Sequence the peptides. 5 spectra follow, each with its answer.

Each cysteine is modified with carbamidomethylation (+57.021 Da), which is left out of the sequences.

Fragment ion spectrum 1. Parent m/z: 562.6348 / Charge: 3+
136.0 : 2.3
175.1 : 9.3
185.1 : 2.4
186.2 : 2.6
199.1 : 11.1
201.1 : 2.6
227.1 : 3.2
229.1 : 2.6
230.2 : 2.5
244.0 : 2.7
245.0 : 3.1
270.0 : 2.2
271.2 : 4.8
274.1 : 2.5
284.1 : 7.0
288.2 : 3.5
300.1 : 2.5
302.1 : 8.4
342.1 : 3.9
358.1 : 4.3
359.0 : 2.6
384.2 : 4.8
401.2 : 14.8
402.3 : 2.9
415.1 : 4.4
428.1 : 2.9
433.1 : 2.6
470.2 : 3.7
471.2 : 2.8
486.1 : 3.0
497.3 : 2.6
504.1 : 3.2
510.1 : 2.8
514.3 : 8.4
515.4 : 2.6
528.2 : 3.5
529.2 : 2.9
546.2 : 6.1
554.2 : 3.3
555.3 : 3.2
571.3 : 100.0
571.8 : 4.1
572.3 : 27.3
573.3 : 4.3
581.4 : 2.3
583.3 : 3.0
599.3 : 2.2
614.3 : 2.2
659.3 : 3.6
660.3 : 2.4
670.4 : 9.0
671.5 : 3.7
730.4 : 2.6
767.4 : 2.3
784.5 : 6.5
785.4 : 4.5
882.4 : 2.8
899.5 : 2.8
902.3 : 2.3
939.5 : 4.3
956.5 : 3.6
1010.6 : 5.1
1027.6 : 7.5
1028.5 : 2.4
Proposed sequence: ILDEGMAGDNVGLLLR (firm)
Mods: none; Theoretical neutral mass: 1684.8818 Da; Mass error: +0.5 ppm; Protein: Elongation factor Tu (tuf, Q118Z2); Species: Trichodesmium erythraeum
Peak labels:
136.0 : 2.3 (n/a)
175.1 : 9.3 (y1)
185.1 : 2.4 (n/a)
186.2 : 2.6 (n/a)
199.1 : 11.1 (a2)
201.1 : 2.6 (n/a)
227.1 : 3.2 (b2)
229.1 : 2.6 (n/a)
230.2 : 2.5 (n/a)
244.0 : 2.7 (n/a)
245.0 : 3.1 (n/a)
270.0 : 2.2 (n/a)
271.2 : 4.8 (y2-NH3)
274.1 : 2.5 (n/a)
284.1 : 7.0 (n/a)
288.2 : 3.5 (y2)
300.1 : 2.5 (n/a)
302.1 : 8.4 (n/a)
342.1 : 3.9 (b3)
358.1 : 4.3 (n/a)
359.0 : 2.6 (n/a)
384.2 : 4.8 (n/a)
401.2 : 14.8 (y3)
402.3 : 2.9 (y3 isotope)
415.1 : 4.4 (n/a)
428.1 : 2.9 (n/a)
433.1 : 2.6 (n/a)
470.2 : 3.7 (n/a)
471.2 : 2.8 (n/a)
486.1 : 3.0 (n/a)
497.3 : 2.6 (y4-NH3)
504.1 : 3.2 (n/a)
510.1 : 2.8 (n/a)
514.3 : 8.4 (y4)
515.4 : 2.6 (y4 isotope)
528.2 : 3.5 (b5)
529.2 : 2.9 (n/a)
546.2 : 6.1 (n/a)
554.2 : 3.3 (n/a)
555.3 : 3.2 (n/a)
571.3 : 100.0 (y5)
571.8 : 4.1 (n/a)
572.3 : 27.3 (n/a)
573.3 : 4.3 (n/a)
581.4 : 2.3 (n/a)
583.3 : 3.0 (n/a)
599.3 : 2.2 (n/a)
614.3 : 2.2 (n/a)
659.3 : 3.6 (b6)
660.3 : 2.4 (n/a)
670.4 : 9.0 (y6)
671.5 : 3.7 (y6 isotope)
730.4 : 2.6 (n/a)
767.4 : 2.3 (y7-NH3)
784.5 : 6.5 (y7)
785.4 : 4.5 (n/a)
882.4 : 2.8 (n/a)
899.5 : 2.8 (y8)
902.3 : 2.3 (b9)
939.5 : 4.3 (n/a)
956.5 : 3.6 (y9)
1010.6 : 5.1 (n/a)
1027.6 : 7.5 (y10)
1028.5 : 2.4 (y10 isotope)

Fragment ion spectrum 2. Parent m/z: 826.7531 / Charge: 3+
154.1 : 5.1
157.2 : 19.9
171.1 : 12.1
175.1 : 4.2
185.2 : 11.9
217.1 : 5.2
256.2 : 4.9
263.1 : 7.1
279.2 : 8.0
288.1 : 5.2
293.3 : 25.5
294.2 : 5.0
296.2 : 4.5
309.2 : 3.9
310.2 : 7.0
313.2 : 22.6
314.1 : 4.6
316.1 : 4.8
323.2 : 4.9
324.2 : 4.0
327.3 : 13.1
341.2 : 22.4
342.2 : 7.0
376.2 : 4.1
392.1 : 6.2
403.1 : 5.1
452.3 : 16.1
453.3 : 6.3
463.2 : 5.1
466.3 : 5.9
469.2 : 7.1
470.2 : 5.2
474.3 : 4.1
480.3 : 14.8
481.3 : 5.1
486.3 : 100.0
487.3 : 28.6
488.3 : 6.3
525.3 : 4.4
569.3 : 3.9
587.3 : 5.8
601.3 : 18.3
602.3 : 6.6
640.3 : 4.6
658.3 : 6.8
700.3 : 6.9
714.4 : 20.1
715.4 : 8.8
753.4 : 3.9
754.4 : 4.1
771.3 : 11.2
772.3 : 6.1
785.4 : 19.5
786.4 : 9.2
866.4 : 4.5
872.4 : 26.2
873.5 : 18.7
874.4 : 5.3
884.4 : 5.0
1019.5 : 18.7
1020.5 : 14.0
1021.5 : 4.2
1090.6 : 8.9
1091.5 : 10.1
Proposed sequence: ALATDADILLM[Oxidation]DEAFSALDPLTR (firm)
Mods: oxidation on M11; Theoretical neutral mass: 2477.2360 Da; Mass error: +0.6 ppm; Protein: Glycine betaine/L-proline ABC transporter, ATPase subunit (Tery_4109, Q10XA7); Species: Trichodesmium erythraeum
Peak labels:
154.1 : 5.1 (n/a)
157.2 : 19.9 (n/a)
171.1 : 12.1 (n/a)
175.1 : 4.2 (y1)
185.2 : 11.9 (b2)
217.1 : 5.2 (n/a)
256.2 : 4.9 (b3)
263.1 : 7.1 (n/a)
279.2 : 8.0 (n/a)
288.1 : 5.2 (n/a)
293.3 : 25.5 (n/a)
294.2 : 5.0 (n/a)
296.2 : 4.5 (n/a)
309.2 : 3.9 (n/a)
310.2 : 7.0 (n/a)
313.2 : 22.6 (n/a)
314.1 : 4.6 (n/a)
316.1 : 4.8 (n/a)
323.2 : 4.9 (n/a)
324.2 : 4.0 (n/a)
327.3 : 13.1 (n/a)
341.2 : 22.4 (n/a)
342.2 : 7.0 (n/a)
376.2 : 4.1 (n/a)
392.1 : 6.2 (n/a)
403.1 : 5.1 (n/a)
452.3 : 16.1 (n/a)
453.3 : 6.3 (n/a)
463.2 : 5.1 (n/a)
466.3 : 5.9 (n/a)
469.2 : 7.1 (y4-NH3)
470.2 : 5.2 (n/a)
474.3 : 4.1 (n/a)
480.3 : 14.8 (n/a)
481.3 : 5.1 (n/a)
486.3 : 100.0 (y4)
487.3 : 28.6 (y4 isotope)
488.3 : 6.3 (n/a)
525.3 : 4.4 (b6-H2O)
569.3 : 3.9 (n/a)
587.3 : 5.8 (n/a)
601.3 : 18.3 (y5)
602.3 : 6.6 (y5 isotope)
640.3 : 4.6 (b7-H2O)
658.3 : 6.8 (b7)
700.3 : 6.9 (n/a)
714.4 : 20.1 (y6)
715.4 : 8.8 (y6 isotope)
753.4 : 3.9 (b8-H2O)
754.4 : 4.1 (n/a)
771.3 : 11.2 (b8)
772.3 : 6.1 (b8 isotope)
785.4 : 19.5 (y7)
786.4 : 9.2 (y7 isotope)
866.4 : 4.5 (b9-H2O)
872.4 : 26.2 (y8)
873.5 : 18.7 (y8 isotope)
874.4 : 5.3 (n/a)
884.4 : 5.0 (b9)
1019.5 : 18.7 (y9)
1020.5 : 14.0 (y9 isotope)
1021.5 : 4.2 (n/a)
1090.6 : 8.9 (y10)
1091.5 : 10.1 (n/a)

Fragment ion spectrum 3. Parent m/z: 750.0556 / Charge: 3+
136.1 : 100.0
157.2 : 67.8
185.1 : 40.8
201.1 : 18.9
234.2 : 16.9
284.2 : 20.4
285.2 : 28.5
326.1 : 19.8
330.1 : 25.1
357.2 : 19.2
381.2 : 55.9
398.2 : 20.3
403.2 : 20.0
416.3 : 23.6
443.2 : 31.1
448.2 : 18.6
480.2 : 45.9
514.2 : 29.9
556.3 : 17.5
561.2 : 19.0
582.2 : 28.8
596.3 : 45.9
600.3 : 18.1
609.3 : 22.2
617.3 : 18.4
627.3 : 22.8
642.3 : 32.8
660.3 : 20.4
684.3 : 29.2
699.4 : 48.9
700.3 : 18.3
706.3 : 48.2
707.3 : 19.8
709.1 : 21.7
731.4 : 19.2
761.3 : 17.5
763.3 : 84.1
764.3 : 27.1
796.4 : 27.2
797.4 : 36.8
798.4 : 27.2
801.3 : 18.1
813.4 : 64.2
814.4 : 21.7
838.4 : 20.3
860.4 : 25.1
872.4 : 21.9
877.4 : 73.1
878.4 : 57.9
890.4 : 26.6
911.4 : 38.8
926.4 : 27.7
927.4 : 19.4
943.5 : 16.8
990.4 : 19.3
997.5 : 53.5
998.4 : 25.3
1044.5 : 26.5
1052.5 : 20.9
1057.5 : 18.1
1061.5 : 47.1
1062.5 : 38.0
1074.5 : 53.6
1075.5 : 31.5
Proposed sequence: AIAEELGLNYIAINGPEVM[Oxidation]SK (firm)
Mods: oxidation on M19; Theoretical neutral mass: 2247.1457 Da; Mass error: -0.3 ppm; Protein: Vesicle-fusing ATPase (Tery_2337, Q112L7); Species: Trichodesmium erythraeum
Peak labels:
136.1 : 100.0 (immonium Y)
157.2 : 67.8 (a2)
185.1 : 40.8 (b2)
201.1 : 18.9 (n/a)
234.2 : 16.9 (y2)
284.2 : 20.4 (n/a)
285.2 : 28.5 (n/a)
326.1 : 19.8 (n/a)
330.1 : 25.1 (n/a)
357.2 : 19.2 (a4)
381.2 : 55.9 (y3)
398.2 : 20.3 (n/a)
403.2 : 20.0 (n/a)
416.3 : 23.6 (n/a)
443.2 : 31.1 (n/a)
448.2 : 18.6 (n/a)
480.2 : 45.9 (y4)
514.2 : 29.9 (b5)
556.3 : 17.5 (n/a)
561.2 : 19.0 (n/a)
582.2 : 28.8 (n/a)
596.3 : 45.9 (n/a)
600.3 : 18.1 (n/a)
609.3 : 22.2 (y5)
617.3 : 18.4 (n/a)
627.3 : 22.8 (b6)
642.3 : 32.8 (n/a)
660.3 : 20.4 (y12-H2O++)
684.3 : 29.2 (b7)
699.4 : 48.9 (n/a)
700.3 : 18.3 (n/a)
706.3 : 48.2 (y6)
707.3 : 19.8 (y6 isotope)
709.1 : 21.7 (n/a)
731.4 : 19.2 (n/a)
761.3 : 17.5 (n/a)
763.3 : 84.1 (y7)
764.3 : 27.1 (y7 isotope)
796.4 : 27.2 (n/a)
797.4 : 36.8 (b8)
798.4 : 27.2 (n/a)
801.3 : 18.1 (n/a)
813.4 : 64.2 (n/a)
814.4 : 21.7 (n/a)
838.4 : 20.3 (n/a)
860.4 : 25.1 (n/a)
872.4 : 21.9 (n/a)
877.4 : 73.1 (y8)
878.4 : 57.9 (n/a)
890.4 : 26.6 (n/a)
911.4 : 38.8 (b9)
926.4 : 27.7 (n/a)
927.4 : 19.4 (n/a)
943.5 : 16.8 (n/a)
990.4 : 19.3 (y9)
997.5 : 53.5 (y18++)
998.4 : 25.3 (n/a)
1044.5 : 26.5 (y10-NH3)
1052.5 : 20.9 (n/a)
1057.5 : 18.1 (n/a)
1061.5 : 47.1 (y10)
1062.5 : 38.0 (y10 isotope)
1074.5 : 53.6 (b10)
1075.5 : 31.5 (b10 isotope)

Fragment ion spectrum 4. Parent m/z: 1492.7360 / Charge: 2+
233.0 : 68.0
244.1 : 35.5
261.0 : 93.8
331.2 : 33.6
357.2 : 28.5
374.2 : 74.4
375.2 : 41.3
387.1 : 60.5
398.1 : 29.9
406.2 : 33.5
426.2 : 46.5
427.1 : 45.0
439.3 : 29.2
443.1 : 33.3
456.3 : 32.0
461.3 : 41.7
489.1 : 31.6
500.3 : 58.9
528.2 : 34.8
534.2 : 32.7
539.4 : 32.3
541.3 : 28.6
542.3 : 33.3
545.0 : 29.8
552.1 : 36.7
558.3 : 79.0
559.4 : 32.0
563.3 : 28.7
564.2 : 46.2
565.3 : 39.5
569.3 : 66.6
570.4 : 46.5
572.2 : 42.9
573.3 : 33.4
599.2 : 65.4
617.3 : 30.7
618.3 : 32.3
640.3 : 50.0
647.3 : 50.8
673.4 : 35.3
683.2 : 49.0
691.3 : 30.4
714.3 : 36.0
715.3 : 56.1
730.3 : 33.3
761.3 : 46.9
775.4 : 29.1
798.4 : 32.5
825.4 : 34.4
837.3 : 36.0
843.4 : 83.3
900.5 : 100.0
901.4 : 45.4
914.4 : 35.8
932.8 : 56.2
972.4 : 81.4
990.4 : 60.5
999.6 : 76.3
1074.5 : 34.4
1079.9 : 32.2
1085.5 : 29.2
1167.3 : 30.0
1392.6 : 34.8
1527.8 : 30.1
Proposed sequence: M[Oxidation]ILSGELDDLPEQAFYM[Oxidation]VGGIDQVIAK (good)
Mods: oxidation on M1 and oxidation on M17; Theoretical neutral mass: 2983.4559 Da; Mass error: +0.5 ppm; Protein: ATP synthase subunit beta (atpD, Q10Z38); Species: Trichodesmium erythraeum
Peak labels:
233.0 : 68.0 (a2)
244.1 : 35.5 (n/a)
261.0 : 93.8 (b2)
331.2 : 33.6 (y3)
357.2 : 28.5 (b3-NH3)
374.2 : 74.4 (b3)
375.2 : 41.3 (n/a)
387.1 : 60.5 (n/a)
398.1 : 29.9 (n/a)
406.2 : 33.5 (n/a)
426.2 : 46.5 (n/a)
427.1 : 45.0 (n/a)
439.3 : 29.2 (n/a)
443.1 : 33.3 (n/a)
456.3 : 32.0 (n/a)
461.3 : 41.7 (b4)
489.1 : 31.6 (n/a)
500.3 : 58.9 (n/a)
528.2 : 34.8 (n/a)
534.2 : 32.7 (n/a)
539.4 : 32.3 (n/a)
541.3 : 28.6 (y5-NH3)
542.3 : 33.3 (n/a)
545.0 : 29.8 (n/a)
552.1 : 36.7 (n/a)
558.3 : 79.0 (y5)
559.4 : 32.0 (y5 isotope)
563.3 : 28.7 (n/a)
564.2 : 46.2 (n/a)
565.3 : 39.5 (n/a)
569.3 : 66.6 (n/a)
570.4 : 46.5 (n/a)
572.2 : 42.9 (n/a)
573.3 : 33.4 (n/a)
599.2 : 65.4 (n/a)
617.3 : 30.7 (n/a)
618.3 : 32.3 (n/a)
640.3 : 50.0 (n/a)
647.3 : 50.8 (b6)
673.4 : 35.3 (y6)
683.2 : 49.0 (n/a)
691.3 : 30.4 (n/a)
714.3 : 36.0 (n/a)
715.3 : 56.1 (n/a)
730.3 : 33.3 (n/a)
761.3 : 46.9 (n/a)
775.4 : 29.1 (n/a)
798.4 : 32.5 (n/a)
825.4 : 34.4 (n/a)
837.3 : 36.0 (n/a)
843.4 : 83.3 (y8)
900.5 : 100.0 (y9)
901.4 : 45.4 (y9 isotope)
914.4 : 35.8 (n/a)
932.8 : 56.2 (n/a)
972.4 : 81.4 (b9-H2O)
990.4 : 60.5 (b9)
999.6 : 76.3 (y10)
1074.5 : 34.4 (n/a)
1079.9 : 32.2 (n/a)
1085.5 : 29.2 (b10-H2O)
1167.3 : 30.0 (n/a)
1392.6 : 34.8 (n/a)
1527.8 : 30.1 (y14)

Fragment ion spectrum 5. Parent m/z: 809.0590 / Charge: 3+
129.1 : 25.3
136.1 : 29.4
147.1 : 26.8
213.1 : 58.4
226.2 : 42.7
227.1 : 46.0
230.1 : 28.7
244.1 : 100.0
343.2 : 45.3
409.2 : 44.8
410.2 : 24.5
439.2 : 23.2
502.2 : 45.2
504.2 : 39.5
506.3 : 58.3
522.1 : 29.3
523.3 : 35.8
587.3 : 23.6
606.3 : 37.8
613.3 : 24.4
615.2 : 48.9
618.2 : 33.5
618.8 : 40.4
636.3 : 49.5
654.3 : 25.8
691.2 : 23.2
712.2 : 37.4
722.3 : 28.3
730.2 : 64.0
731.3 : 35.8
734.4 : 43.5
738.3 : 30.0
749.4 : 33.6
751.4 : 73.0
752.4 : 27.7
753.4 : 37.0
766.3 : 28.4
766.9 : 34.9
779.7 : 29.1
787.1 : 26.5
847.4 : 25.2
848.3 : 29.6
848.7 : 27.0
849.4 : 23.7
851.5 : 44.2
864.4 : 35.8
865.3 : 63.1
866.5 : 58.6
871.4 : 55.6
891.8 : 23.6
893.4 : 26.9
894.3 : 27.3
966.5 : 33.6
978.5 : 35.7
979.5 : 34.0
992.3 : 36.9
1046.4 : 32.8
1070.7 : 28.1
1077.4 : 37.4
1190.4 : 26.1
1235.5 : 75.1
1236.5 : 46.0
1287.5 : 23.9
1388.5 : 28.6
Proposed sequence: IPPTINLDNPDPECDLDYVPK (firm)
Mods: only the fixed ones; Theoretical neutral mass: 2424.1519 Da; Mass error: +1.4 ppm; Protein: 3-oxoacyl-[acyl-carrier-protein] synthase 2 (Tery_0451, Q119B4); Species: Trichodesmium erythraeum
Peak labels:
129.1 : 25.3 (y1-H2O)
136.1 : 29.4 (immonium Y)
147.1 : 26.8 (y1)
213.1 : 58.4 (n/a)
226.2 : 42.7 (y2-H2O)
227.1 : 46.0 (n/a)
230.1 : 28.7 (n/a)
244.1 : 100.0 (y2)
343.2 : 45.3 (y3)
409.2 : 44.8 (b4)
410.2 : 24.5 (n/a)
439.2 : 23.2 (n/a)
502.2 : 45.2 (n/a)
504.2 : 39.5 (n/a)
506.3 : 58.3 (y4)
522.1 : 29.3 (b5)
523.3 : 35.8 (n/a)
587.3 : 23.6 (b11-H2O++ or b11-NH3++)
606.3 : 37.8 (n/a)
613.3 : 24.4 (n/a)
615.2 : 48.9 (n/a)
618.2 : 33.5 (n/a)
618.8 : 40.4 (y10++)
636.3 : 49.5 (b6)
654.3 : 25.8 (n/a)
691.2 : 23.2 (n/a)
712.2 : 37.4 (n/a)
722.3 : 28.3 (n/a)
730.2 : 64.0 (n/a)
731.3 : 35.8 (n/a)
734.4 : 43.5 (y6)
738.3 : 30.0 (n/a)
749.4 : 33.6 (b7)
751.4 : 73.0 (n/a)
752.4 : 27.7 (n/a)
753.4 : 37.0 (n/a)
766.3 : 28.4 (n/a)
766.9 : 34.9 (n/a)
779.7 : 29.1 (b14-H2O++)
787.1 : 26.5 (n/a)
847.4 : 25.2 (b8-NH3)
848.3 : 29.6 (n/a)
848.7 : 27.0 (n/a)
849.4 : 23.7 (y7)
851.5 : 44.2 (n/a)
864.4 : 35.8 (b8)
865.3 : 63.1 (n/a)
866.5 : 58.6 (n/a)
871.4 : 55.6 (n/a)
891.8 : 23.6 (n/a)
893.4 : 26.9 (n/a)
894.3 : 27.3 (n/a)
966.5 : 33.6 (n/a)
978.5 : 35.7 (b9)
979.5 : 34.0 (n/a)
992.3 : 36.9 (n/a)
1046.4 : 32.8 (n/a)
1070.7 : 28.1 (n/a)
1077.4 : 37.4 (n/a)
1190.4 : 26.1 (n/a)
1235.5 : 75.1 (y10)
1236.5 : 46.0 (y10 isotope)
1287.5 : 23.9 (b12)
1388.5 : 28.6 (n/a)

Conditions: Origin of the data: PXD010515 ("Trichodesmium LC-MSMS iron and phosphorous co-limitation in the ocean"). Sample origin: Trichodesmium erythraeum IMS101. Conditions of this sample: strain: IMS101. Proteolysis was carried out with trypsin. Tandem mass spectra were obtained on Orbitrap Fusion. Fragments were measured at unit resolution, so match them within 0.5 m/z.